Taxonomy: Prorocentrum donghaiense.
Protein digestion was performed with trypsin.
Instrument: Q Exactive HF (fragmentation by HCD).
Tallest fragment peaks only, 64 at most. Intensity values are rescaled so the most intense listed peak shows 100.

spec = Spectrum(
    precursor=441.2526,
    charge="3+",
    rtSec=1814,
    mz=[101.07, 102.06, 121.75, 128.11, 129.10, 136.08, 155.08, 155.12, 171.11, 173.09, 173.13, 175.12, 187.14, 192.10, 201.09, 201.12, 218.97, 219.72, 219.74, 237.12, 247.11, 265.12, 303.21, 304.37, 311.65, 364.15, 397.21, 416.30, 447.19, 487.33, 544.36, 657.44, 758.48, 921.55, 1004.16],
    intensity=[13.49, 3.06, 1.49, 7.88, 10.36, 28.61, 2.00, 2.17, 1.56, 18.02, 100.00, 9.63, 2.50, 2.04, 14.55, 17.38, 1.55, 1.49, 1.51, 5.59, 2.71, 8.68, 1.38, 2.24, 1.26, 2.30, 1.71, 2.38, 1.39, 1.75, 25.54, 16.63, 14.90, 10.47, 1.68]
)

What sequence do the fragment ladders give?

For precursor m/z 441.2526 and charge 3+: neutral mass 1320.736 Da.

The y-ion series, read from the C-terminus, with a start of 19.018 (water plus a proton):
y1 175.12: +156.10 = R
y2 303.21: +128.09 = K
y3 416.30: +113.09 = L/I
y4 487.33: +71.03 = A
y5 544.36: +57.03 = G
y6 657.44: +113.08 = L/I
y7 758.48: +101.04 = T
y8 921.55: +163.07 = Y
The whole peptide (MH+) lies 400.19 above the last y ion, matching a stretch of undetermined residues

Partial sequence: <400.19>YTLGALKR. L stands for leucine or isoleucine, which have the same mass.

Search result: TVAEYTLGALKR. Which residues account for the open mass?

Gap 400.19 -> TVAE (400.196)
Calculated mass 1320.740 Da; observed 1320.736 Da.

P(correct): 99%
Identified fragments:
a2 173.13
immonium Y 136.08
y5 544.36
int AE-28 173.09
b2 201.12
y6 657.44
y7 758.48
int AE 201.09
y8 921.55
y1 175.12
int YT 265.12
int YT-28 237.12
immonium E 102.06
int YT-18 247.11
y3 416.30
int AEY 364.15
y4 487.33
int VA 171.11
y2 303.21